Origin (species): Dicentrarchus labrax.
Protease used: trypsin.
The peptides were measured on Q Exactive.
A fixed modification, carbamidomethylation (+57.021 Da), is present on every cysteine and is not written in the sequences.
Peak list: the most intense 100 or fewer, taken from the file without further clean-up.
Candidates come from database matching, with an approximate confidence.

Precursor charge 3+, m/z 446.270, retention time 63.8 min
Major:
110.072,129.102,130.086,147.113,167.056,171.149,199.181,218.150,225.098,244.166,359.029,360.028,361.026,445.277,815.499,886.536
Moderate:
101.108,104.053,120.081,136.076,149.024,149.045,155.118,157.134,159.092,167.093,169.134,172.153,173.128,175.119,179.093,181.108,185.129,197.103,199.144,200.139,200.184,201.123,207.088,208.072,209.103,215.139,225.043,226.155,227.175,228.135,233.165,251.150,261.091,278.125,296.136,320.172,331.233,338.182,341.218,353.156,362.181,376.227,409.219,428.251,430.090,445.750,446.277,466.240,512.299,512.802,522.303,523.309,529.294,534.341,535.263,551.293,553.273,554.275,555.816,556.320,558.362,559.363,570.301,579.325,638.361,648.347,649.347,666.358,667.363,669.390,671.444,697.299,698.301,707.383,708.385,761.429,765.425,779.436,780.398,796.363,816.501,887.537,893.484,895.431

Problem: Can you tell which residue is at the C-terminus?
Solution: Lysine [K].

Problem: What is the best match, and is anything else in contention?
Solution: LISHAGSLLNLAK
Assignment confidence: secure
Lower-ranked matches: none close

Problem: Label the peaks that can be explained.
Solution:
| m/z | ion |
|---|---|
| 101.108 | immonium K |
| 110.072 | immonium H |
| 129.102 | y1-H2O |
| 130.086 | y1-NH3 |
| 147.113 | y1 |
| 199.181 | a2 |
| 200.139 | y2-H2O |
| 200.184 | a2 M+1 |
| 201.123 | y2-NH3 |
| 218.150 | y2 |
| 227.175 | b2 |
| 278.125 | int SHA-H2O |
| 296.136 | int SHA |
| 320.172 | int ISH-H2O |
| 331.233 | y3 |
| 338.182 | int ISH |
| 341.218 | int LLN |
| 353.156 | int SHAG |
| 409.219 | int ISHA |
| 428.251 | y4-NH3 |
| 512.299 | y10++ |
| 512.802 | y10++ M+1 |
| 522.303 | b5 |
| 523.309 | b5 M+1 |
| 555.816 | y11++ |
| 556.320 | y11++ M+1 |
| 558.362 | y5 |
| 559.363 | y5 M+1 |
| 579.325 | b6 |
| 638.361 | a7 |
| 648.347 | b7-H2O |
| 649.347 | b7-H2O M+1 |
| 666.358 | b7 |
| 667.363 | b7 M+1 |
| 671.444 | y6 |
| 761.429 | b8-H2O |
| 779.436 | b8 |
| 815.499 | y8 |
| 816.501 | y8 M+1 |
| 886.536 | y9 |
| 887.537 | y9 M+1 |

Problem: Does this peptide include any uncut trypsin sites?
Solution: Missed cleavages: none.

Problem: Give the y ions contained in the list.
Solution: y1, y2, y3, y5, y6, y8, y9, y10 and y11.

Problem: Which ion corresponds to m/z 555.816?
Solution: m/z 555.816, ion y11++, the last 11 residues (SHAGSLLNLAK), charge 2+.

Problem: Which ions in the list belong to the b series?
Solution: b2, b5, b6, b7 and b8.